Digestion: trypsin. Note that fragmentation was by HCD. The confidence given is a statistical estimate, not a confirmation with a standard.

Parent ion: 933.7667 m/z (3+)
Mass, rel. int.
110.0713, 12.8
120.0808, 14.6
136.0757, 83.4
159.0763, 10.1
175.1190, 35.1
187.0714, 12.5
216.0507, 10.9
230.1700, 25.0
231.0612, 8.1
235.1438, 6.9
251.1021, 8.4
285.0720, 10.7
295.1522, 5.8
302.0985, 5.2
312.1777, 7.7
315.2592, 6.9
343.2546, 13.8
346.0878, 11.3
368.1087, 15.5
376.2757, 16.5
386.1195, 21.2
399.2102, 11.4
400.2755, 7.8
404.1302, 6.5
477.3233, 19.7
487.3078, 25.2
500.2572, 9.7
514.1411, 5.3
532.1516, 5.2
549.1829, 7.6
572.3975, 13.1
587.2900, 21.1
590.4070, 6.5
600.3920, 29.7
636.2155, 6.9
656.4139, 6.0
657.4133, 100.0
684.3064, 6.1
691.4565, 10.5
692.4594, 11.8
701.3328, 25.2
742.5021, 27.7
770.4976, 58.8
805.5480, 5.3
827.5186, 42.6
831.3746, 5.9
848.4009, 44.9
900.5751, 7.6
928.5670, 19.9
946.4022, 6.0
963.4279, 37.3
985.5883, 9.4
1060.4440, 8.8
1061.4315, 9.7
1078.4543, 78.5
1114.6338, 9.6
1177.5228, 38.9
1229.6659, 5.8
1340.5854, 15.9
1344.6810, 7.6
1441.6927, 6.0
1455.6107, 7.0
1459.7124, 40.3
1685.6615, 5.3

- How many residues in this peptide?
  Peptide length = 24 residues.

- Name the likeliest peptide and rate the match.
  (tmt)-IGSLGLGTGEDDDYVDDFNSTSHR [secure, 99%]

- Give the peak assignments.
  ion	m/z
b5	657.4133
immonium Y	136.0757
y9	1078.4543
b6	770.4976
y7	848.4009
b7	827.5186
b13	1459.7124
y10	1177.5228
y8	963.4279
y1	175.1190
b4	600.3920
a6	742.5021
b3	487.3078
y6	701.3328
intact tag	230.1700
y5	587.2900
b8	928.5670
y11	1340.5854
immonium F	120.0808
b1	343.2546
a4	572.3975
immonium H	110.0713
internal GE	187.0714
y3	399.2102
internal DDD	346.0878
internal GT	159.0763
y4	500.2572
y9-NH3	1061.4315
b10	1114.6338
b9	985.5883
y9-H2O	1060.4440
internal DD	231.0612
b2	400.2755
y2	312.1777
b12	1344.6810
a8	900.5751
y12	1455.6107
a1	315.2592
y6-NH3	684.3064
y8-NH3	946.4022
b13-H2O	1441.6927
y7-NH3	831.3746
b11	1229.6659
y2-NH3	295.1522
y14	1685.6615
internal GED	302.0985

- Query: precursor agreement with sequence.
  Expected m/z 933.7684; deviation -1.8 ppm.

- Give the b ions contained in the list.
  b1, b2, b3, b4, b5, b6, b7, b8, b9, b10, b11, b12 and b13.

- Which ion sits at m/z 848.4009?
  What appears at m/z 848.4009 is y7, namely the last 7 residues (FNSTSHR), charge 1+.